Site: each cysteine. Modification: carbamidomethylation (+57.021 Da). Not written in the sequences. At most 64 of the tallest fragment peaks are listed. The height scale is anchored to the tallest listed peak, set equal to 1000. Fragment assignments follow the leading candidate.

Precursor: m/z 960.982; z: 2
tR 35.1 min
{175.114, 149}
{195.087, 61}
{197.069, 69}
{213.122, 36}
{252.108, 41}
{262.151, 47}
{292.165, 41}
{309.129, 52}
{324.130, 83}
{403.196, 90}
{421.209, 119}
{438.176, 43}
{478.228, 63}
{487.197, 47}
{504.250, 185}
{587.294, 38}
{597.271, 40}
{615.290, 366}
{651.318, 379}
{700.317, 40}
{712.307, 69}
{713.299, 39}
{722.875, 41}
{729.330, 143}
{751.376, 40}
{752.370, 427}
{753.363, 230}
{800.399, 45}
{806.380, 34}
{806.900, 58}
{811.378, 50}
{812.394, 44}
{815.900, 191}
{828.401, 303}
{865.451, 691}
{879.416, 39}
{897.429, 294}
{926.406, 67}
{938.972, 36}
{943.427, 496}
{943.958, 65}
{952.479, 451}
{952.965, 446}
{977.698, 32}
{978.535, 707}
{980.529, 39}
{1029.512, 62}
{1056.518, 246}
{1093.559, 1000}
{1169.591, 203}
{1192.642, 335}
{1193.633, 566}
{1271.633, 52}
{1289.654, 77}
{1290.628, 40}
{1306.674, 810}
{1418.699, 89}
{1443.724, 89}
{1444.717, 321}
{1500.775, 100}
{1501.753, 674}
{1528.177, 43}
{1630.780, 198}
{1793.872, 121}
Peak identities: 195.087 internal-GH, 252.108 internal-HN, 262.151 y2, 292.165 b2, 309.129 internal-GHN, 324.130 internal-EGH, 403.196 b3-H2O, 421.209 b3, 438.176 internal-EGHN, 478.228 b4, 504.250 y4, 587.294 a5, 597.271 b5-H2O, 615.290 b5, 651.318 y5, 712.307 b6-NH3, 729.330 b6, 752.370 y6, 800.399 a7, 806.900 y14-NH3^2, 811.378 b7-NH3, 828.401 b7, 865.451 y7, 926.406 b8-NH3, 943.427 b8, 952.479 prec-NH3^2, 978.535 y8, 1056.518 b9, 1093.559 y9, 1169.591 b10, 1192.642 y10, 1289.654 y11-NH3, 1306.674 y11, 1443.724 y12, 1500.775 y13
Top candidate: KYEGHNVDILTFNQSR
Confidence in the match: 99%
Modifications: none | Calculated monoisotopic mass: 1919.9490 Da | Explained intensity: 66% | Bonds covered: 12 of 15 | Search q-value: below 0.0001 | Source protein: UTP--glucose-1-phosphate uridylyltransferase (SMACR_04810, A0A8S8ZWD4) | Residues: 193-208 | Neutral mass: 1919.949 Da | Residues whose order the peaks leave open: K1-Y2, N13-Q14, S15-R16

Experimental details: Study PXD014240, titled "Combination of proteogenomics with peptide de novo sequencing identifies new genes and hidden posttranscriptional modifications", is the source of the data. In terms of species, the sample is from Sordaria macrospora. Experimental condition: strain: R19027 (wild type); genotype: wild type; genome: PRJNA391581; material: mycelium; time: 7 days; medium: BMM liquid medium; method: trypsin digestion, pH 8. Protease for the digest: trypsin.